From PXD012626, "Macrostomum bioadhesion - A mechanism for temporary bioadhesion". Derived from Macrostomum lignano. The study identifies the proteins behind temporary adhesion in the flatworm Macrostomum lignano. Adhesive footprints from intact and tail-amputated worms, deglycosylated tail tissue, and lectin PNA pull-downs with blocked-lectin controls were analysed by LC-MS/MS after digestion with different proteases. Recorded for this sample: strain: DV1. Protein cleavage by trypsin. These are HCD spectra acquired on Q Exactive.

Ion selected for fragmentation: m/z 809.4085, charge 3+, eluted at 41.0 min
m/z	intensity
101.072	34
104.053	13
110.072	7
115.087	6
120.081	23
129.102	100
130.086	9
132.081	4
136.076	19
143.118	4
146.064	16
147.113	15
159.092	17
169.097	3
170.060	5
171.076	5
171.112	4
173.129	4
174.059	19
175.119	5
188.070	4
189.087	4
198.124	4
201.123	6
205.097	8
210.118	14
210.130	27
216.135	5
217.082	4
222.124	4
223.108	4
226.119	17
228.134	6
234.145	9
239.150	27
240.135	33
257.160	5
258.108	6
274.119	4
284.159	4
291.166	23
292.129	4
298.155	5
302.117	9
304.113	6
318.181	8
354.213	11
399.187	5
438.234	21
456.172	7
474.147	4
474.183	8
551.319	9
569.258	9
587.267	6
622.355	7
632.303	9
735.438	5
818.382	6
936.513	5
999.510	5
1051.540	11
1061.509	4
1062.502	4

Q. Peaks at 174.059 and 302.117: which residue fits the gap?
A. Measured gap 128.058 versus residue mass 128.059: a match to glutamine (Q).

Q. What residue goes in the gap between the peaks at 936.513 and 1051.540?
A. The gap amounts to 115.027; the matching residue is aspartate (D) at residue mass 115.027.

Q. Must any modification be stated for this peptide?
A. Yes. Present: acetylation on the N-terminus.

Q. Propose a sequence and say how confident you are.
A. {"[Acetyl]-MQKPQKYDWKDSNLALFGSK": "99%"}

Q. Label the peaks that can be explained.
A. 101.072 = imm Q, 104.053 = imm M, 120.081 = imm F, 129.102 = y1-H2O+, 130.086 = y1-NH3+, 136.076 = imm Y, 146.064 = a1+, 147.113 = y1+, 159.092 = imm W, 174.059 = b1+, 216.135 = y2-H2O+, 234.145 = y2+, 274.119 = a2+, 291.166 = y3+, 292.129 = internal-FGS, 302.117 = b2+, 318.181 = internal-LFG, 354.213 = internal-QKP, 438.234 = y4+, 551.319 = y5+, 622.355 = y6+, 632.303 = internal-PQKYD, 735.438 = y7+, 818.382 = internal-PQKYDW, 936.513 = y9+, 1051.540 = y10+, 1061.509 = b8+